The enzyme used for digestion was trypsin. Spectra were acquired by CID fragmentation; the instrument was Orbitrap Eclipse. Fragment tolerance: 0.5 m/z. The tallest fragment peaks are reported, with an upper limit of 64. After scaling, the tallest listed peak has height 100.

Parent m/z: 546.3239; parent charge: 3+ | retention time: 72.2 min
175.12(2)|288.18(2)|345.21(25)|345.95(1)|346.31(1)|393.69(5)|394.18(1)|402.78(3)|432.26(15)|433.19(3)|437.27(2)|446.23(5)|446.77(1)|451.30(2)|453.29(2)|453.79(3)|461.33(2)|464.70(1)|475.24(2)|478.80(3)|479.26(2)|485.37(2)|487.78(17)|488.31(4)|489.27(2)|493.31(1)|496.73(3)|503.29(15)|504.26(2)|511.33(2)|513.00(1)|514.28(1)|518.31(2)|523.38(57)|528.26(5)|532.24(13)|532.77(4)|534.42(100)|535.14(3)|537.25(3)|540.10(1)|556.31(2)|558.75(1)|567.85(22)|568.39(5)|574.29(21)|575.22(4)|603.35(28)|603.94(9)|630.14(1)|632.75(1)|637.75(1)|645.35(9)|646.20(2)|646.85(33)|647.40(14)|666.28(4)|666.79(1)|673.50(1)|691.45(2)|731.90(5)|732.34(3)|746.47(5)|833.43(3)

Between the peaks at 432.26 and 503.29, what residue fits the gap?
Spacing 71.03 -> alanine (A), residue mass 71.04.

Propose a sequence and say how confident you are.
[TMTpro]-TALTLSTAAASGLR, 0.99

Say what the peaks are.
ion	m/z
y2	288.18
y3	345.21
y4	432.26
y5	503.29
y6	574.29
y7	645.35
y8	746.47
y9	833.43
b8^2+	532.24
b9^2+	567.85
b10^2+	603.35
b11^2+	646.85
b13^2+	731.90
y6-H2O	556.31
b7-H2O^2+	487.78
b8-H2O^2+	523.38
y4 iso1	433.19
y5 iso1	504.26
y6 iso1	575.22
y7 iso1	646.20

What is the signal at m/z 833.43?
m/z 833.43 is identified as y9, representing the last 9 residues (STAAASGLR), charge 1+.

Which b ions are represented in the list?
b8, b9, b10, b11 and b13.

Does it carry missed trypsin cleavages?
No site was missed.